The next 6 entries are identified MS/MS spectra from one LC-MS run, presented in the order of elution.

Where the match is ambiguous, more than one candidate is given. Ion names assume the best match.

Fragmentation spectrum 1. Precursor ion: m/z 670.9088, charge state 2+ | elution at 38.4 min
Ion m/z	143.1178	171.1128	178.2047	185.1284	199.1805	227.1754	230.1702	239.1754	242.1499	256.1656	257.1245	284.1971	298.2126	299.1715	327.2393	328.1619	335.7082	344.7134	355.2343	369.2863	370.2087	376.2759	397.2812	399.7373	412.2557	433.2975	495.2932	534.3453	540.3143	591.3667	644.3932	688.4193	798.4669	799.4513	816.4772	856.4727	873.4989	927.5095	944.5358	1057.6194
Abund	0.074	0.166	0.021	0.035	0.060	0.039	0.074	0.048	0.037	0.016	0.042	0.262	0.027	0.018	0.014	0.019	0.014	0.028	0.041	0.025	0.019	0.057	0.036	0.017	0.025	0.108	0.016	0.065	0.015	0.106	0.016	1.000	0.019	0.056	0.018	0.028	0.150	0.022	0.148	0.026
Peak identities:
| m/z | ion |
|---|---|
| 376.28 | y1 +K[+229.1629] |
| 433.30 | y2 +G |
| 534.35 | y3 +T |
| 591.37 | y4 +G |
| 688.42 | y5 +P |
| 816.48 | y6 +Q |
| 873.50 | y7 +G |
| 944.54 | y8 +A |
| 1057.62 | y9 +I |
| 171.11 | b2 +AV |
| 284.20 | b3 +L |
| 397.28 | b4 +I |
| 798.47 | y6-H2O |
| 799.45 | y6-NH3 |
| 399.74 | y6-H2O(2+) |
| 856.47 | y7-NH3 |
| 927.51 | y8-NH3 |
| 143.12 | a2 |
| 369.29 | a4 |
| 185.13 | IA internal |
| 199.18 | LI-CO internal |
| 227.18 | LI internal |
| 242.15 | IAG internal |
| 257.12 | AGQ internal |
| 298.21 | LIA internal |
| 355.23 | LIAG internal |
| 370.21 | IAGQ internal |
| 230.17 | intact tag |
Potential peptides:
- AVLIAGQPGTGK[+229.1629], probability 99%
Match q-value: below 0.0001

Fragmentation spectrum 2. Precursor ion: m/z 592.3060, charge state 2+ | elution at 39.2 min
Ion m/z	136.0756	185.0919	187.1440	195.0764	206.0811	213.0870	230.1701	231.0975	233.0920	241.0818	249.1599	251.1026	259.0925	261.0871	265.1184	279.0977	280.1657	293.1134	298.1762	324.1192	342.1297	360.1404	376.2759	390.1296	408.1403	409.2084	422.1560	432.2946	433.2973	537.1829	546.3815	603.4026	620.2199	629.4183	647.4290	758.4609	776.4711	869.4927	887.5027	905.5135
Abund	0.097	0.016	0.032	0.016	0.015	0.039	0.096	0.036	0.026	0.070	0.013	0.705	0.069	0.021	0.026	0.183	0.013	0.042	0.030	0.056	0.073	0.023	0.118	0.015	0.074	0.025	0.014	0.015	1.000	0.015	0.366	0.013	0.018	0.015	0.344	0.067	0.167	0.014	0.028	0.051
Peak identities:
| m/z | ion |
|---|---|
| 376.28 | y1 +K[+229.1629] |
| 433.30 | y2 +G |
| 546.38 | y3 +I |
| 647.43 | y4 +T |
| 776.47 | y5 +E |
| 905.51 | y6 +E |
| 279.10 | b2 +DY |
| 408.14 | b3 +E |
| 537.18 | b4 +E |
| 629.42 | y4-H2O |
| 758.46 | y5-H2O |
| 887.50 | y6-H2O |
| 261.09 | b2-H2O |
| 390.13 | b3-H2O |
| 620.22 | b5-H2O |
| 251.10 | a2 |
| 213.09 | ET-H2O internal |
| 231.10 | ET internal |
| 241.08 | EE-H2O internal |
| 259.09 | EE internal |
| 265.12 | YE-CO internal |
| 293.11 | YE internal |
| 342.13 | EET-H2O internal |
| 360.14 | EET internal |
| 422.16 | YEE internal |
| 136.08 | immonium Y |
| 230.17 | intact tag |
Potential peptides:
- DYEETIGK[+229.1629], probability 99%
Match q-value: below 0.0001

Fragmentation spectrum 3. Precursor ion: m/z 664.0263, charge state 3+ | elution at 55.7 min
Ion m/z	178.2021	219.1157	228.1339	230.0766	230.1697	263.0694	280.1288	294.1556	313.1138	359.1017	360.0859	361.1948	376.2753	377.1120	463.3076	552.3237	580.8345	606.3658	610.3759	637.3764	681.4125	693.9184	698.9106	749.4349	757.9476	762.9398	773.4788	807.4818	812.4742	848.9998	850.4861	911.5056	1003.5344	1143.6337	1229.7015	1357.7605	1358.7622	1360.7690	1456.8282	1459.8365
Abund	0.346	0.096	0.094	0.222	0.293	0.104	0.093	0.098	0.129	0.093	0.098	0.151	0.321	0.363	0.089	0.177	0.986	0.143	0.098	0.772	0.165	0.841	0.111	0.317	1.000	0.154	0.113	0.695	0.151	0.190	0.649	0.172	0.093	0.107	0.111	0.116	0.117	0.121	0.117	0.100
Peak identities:
| m/z | ion |
|---|---|
| 376.28 | y1 +K[+229.1629] |
| 606.37 | y3 +TE |
| 850.49 | y5 +PF |
| 552.32 | y7(2+) +PR |
| 580.83 | y8(2+) +G |
| 637.38 | y9(2+) +L |
| 693.92 | y10(2+) +L |
| 757.95 | y11(2+) +Q |
| 807.48 | y12(2+) +V |
| 230.08 | b2 +ND |
| 377.11 | b3 +M[+15.9949] |
| 1143.63 | y8-NH3 |
| 749.43 | y11-NH3(2+) |
| 313.11 | b3-CH4SO |
| 359.10 | b3-H2O |
| 360.09 | b3-NH3 |
| 228.13 | VQ internal |
| 263.07 | DM[+15.9949] internal |
| 230.17 | intact tag |
Potential peptides:
- NDM[+15.9949]VQLLGPRPFTEK[+229.1629], probability 99%
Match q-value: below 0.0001

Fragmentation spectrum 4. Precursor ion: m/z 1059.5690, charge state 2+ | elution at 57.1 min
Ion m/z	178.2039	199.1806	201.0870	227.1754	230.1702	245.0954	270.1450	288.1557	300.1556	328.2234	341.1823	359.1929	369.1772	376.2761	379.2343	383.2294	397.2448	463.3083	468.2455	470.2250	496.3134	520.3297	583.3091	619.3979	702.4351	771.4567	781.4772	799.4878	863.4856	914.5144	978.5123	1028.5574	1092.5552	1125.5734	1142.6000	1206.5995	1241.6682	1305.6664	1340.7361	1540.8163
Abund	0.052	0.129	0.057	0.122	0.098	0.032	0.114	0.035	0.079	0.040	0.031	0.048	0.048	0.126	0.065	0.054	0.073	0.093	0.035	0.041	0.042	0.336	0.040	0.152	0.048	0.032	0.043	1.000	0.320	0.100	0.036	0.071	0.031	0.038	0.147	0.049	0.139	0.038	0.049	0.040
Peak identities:
| m/z | ion |
|---|---|
| 376.28 | y1 +K[+229.1629] |
| 463.31 | y2 +S |
| 520.33 | y3 +G |
| 619.40 | y4 +V |
| 863.49 | y6 +PM[+15.9949] |
| 978.51 | y7 +D |
| 1092.56 | y8 +N |
| 1206.60 | y9 +N |
| 1305.67 | y10 +V |
| 227.18 | b2 +LI |
| 328.22 | b3 +T |
| 702.44 | y5-CH4SO |
| 799.49 | y6-CH4SO |
| 914.51 | y7-CH4SO |
| 1028.56 | y8-CH4SO |
| 1142.60 | y9-CH4SO |
| 1241.67 | y10-CH4SO |
| 1340.74 | y11-CH4SO |
| 1540.82 | y13-CH4SO |
| 397.24 | b4-H2O |
| 496.31 | b5-H2O |
| 199.18 | a2 |
| 270.15 | TSV-H2O internal |
| 288.16 | TSV internal |
| 300.16 | VAE internal |
| 359.19 | TSVA internal |
| 230.17 | intact tag |
Potential peptides:
- LITSVAEVVNNDPM[+15.9949]VGSK[+229.1629], probability 95%
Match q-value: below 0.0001

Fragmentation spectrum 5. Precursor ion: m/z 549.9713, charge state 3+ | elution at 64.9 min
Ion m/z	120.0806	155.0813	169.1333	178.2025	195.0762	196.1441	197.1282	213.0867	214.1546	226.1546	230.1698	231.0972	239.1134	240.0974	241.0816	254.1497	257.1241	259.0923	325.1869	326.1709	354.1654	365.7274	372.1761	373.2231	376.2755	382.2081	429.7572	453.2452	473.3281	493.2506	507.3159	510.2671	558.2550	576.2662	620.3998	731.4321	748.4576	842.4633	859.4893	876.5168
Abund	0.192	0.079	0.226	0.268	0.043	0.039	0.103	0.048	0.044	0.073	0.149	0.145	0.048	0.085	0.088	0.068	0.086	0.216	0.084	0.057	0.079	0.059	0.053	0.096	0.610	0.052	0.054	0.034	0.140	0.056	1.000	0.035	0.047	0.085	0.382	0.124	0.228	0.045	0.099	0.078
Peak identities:
| m/z | ion |
|---|---|
| 376.28 | y1 +K[+229.1629] |
| 507.32 | y2 +M |
| 620.40 | y3 +I |
| 748.46 | y4 +Q |
| 876.52 | y5 +Q |
| 259.09 | b2 +EE |
| 372.18 | b3 +I |
| 576.27 | b5 +FG |
| 731.43 | y4-NH3 |
| 859.49 | y5-NH3 |
| 241.08 | b2-H2O |
| 354.17 | b3-H2O |
| 558.26 | b5-H2O |
| 231.10 | a2 |
| 155.08 | GP internal |
| 169.13 | PV-CO internal |
| 197.13 | PV internal |
| 254.15 | GPV internal |
| 257.12 | QQ internal |
| 325.19 | PVQ internal |
| 382.21 | GPVQ internal |
| 453.25 | PVQQ internal |
| 120.08 | immonium F |
| 230.17 | intact tag |
Potential peptides:
- EEIFGPVQQIMK[+229.1629], probability 99%
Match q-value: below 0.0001

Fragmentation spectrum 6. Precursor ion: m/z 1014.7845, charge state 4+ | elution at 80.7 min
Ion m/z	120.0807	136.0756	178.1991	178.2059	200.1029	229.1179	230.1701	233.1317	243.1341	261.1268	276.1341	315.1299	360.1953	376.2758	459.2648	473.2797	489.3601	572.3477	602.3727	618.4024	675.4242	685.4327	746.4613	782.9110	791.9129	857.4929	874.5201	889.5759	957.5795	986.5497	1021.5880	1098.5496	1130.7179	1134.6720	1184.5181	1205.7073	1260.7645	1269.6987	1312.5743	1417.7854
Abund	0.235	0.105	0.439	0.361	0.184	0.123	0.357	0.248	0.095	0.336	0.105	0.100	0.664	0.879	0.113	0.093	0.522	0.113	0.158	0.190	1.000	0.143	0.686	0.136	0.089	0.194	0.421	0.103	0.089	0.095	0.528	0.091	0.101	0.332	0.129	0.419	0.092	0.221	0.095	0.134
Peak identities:
| m/z | ion |
|---|---|
| 376.28 | y1 +K[+229.1629] |
| 489.36 | y2 +L |
| 618.40 | y3 +E |
| 675.42 | y4 +G |
| 746.46 | y5 +A |
| 874.52 | y6 +Q |
| 1021.59 | y7 +F |
| 1134.67 | y8 +L |
| 1205.71 | y9 +A |
| 261.13 | b2 +M[+15.9949]L |
| 360.20 | b3 +V |
| 459.26 | b4 +V |
| 572.35 | b5 +L |
| 685.43 | b6 +L |
| 1269.70 | b11 |
| 791.91 | b14(2+) +PDT |
| 1098.55 | b20(2+) |
| 857.49 | y6-NH3 |
| 1417.79 | b13-CH4SO |
| 782.91 | b14-H2O(2+) |
| 233.13 | a2 |
| 200.10 | QA internal |
| 229.12 | ID internal |
| 243.13 | EL internal |
| 276.13 | FQ internal |
| 315.13 | DAQ internal |
| 120.08 | immonium F |
| 230.17 | intact tag |
Potential peptides:
- M[+15.9949]LVVLLQANRDPDTAIDDAQVELDAQALFQAGELK[+229.1629], probability 99%
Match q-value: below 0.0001

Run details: The sample material stems from Mus musculus. The peptides come from proteins digested with trypsin. Mass spectrometer Orbitrap Fusion Lumos, fragmentation HCD.